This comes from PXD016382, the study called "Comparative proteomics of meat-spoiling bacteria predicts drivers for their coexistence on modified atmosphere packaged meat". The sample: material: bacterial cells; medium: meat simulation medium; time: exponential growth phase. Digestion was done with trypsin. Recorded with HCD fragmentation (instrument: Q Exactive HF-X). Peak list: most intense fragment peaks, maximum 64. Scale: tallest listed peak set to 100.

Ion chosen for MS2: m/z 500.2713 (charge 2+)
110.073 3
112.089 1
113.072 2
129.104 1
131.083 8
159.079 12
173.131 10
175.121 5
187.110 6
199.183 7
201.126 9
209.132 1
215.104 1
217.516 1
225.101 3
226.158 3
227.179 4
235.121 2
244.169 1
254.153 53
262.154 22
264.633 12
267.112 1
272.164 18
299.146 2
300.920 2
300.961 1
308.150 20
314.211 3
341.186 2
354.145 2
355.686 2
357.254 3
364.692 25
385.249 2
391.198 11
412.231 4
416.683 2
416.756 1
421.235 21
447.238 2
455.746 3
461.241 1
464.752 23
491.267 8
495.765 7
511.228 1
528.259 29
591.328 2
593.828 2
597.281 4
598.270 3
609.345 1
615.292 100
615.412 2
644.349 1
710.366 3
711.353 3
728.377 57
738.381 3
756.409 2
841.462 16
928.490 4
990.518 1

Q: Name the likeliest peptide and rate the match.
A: ASLLSHESR (99%)

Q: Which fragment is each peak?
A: 110.073 is Imm-H | 112.089 is Imm-R-NH3 | 131.083 is a2 | 159.079 is b2 | 173.131 is int(SL-CO) | 175.121 is y1 | 199.183 is int(LL-CO) | 201.126 is int(SL) | 225.101 is int(SH) | 227.179 is int(LL) | 244.169 is a3 | 254.153 is b3-H2O | 262.154 is y2 | 264.633 is y4^2 | 267.112 is int(HE) | 272.164 is b3 | 299.146 is y5-H2O^2 | 308.150 is y5^2 | 314.211 is int(SLL) | 354.145 is int(SHE) | 355.686 is y6-H2O^2 | 357.254 is a4 | 364.692 is y6^2 | 385.249 is b4 | 391.198 is y3 | 412.231 is y7-H2O^2 | 421.235 is y7^2 | 455.746 is y8-H2O^2 | 464.752 is y8^2 | 491.267 is prec-H2O^2 | 511.228 is y4-NH3 | 528.259 is y4 | 591.328 is b6-H2O | 597.281 is y5-H2O | 598.270 is y5-NH3 | 609.345 is b6 | 615.292 is y5 | 710.366 is y6-H2O | 711.353 is y6-NH3 | 728.377 is y6 | 738.381 is b7 | 841.462 is y7 | 928.490 is y8

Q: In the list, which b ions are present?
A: b2, b3, b4, b6 and b7.